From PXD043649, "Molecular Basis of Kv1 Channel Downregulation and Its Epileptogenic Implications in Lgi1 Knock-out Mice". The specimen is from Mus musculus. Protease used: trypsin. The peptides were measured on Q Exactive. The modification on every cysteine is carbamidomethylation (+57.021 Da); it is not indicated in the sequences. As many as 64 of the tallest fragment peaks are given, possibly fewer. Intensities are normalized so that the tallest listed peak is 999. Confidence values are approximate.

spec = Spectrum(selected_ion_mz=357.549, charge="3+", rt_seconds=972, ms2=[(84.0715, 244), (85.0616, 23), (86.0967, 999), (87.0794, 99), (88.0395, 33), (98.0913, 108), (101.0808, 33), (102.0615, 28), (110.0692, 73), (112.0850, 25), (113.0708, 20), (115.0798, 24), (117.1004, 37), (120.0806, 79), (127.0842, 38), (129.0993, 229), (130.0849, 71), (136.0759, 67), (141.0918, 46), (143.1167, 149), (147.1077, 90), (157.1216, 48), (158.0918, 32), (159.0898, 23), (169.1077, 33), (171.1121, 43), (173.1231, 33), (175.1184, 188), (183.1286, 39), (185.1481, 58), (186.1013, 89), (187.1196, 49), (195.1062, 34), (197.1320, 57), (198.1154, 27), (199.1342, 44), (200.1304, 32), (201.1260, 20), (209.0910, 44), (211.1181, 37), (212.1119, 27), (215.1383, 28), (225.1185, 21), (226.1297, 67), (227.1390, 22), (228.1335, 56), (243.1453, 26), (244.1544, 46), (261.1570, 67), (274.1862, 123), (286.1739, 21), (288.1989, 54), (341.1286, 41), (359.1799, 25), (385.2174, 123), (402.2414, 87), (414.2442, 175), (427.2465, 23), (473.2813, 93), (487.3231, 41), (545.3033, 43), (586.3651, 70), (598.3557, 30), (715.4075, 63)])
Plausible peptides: {"INKELANIR": 0.99}
Modified residues: none | Molecular formula: C46H83N15O14 | Monoisotopic mass: 1069.6244 Da | Intensity explained: 38% | Backbone bonds with an ion: 7 of 8 | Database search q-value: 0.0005
Peak labels: 175.1184 -> y_1; 288.1989 -> y_2; 402.2414 -> y_3; 473.2813 -> y_4; 586.3651 -> y_5; 715.4075 -> y_6; 228.1335 -> b_2; 598.3557 -> b_5; 158.0918 -> y_1-NH3; 385.2174 -> y_3-NH3; 86.0967 -> immonium L/I; 112.0850 -> immonium R-NH3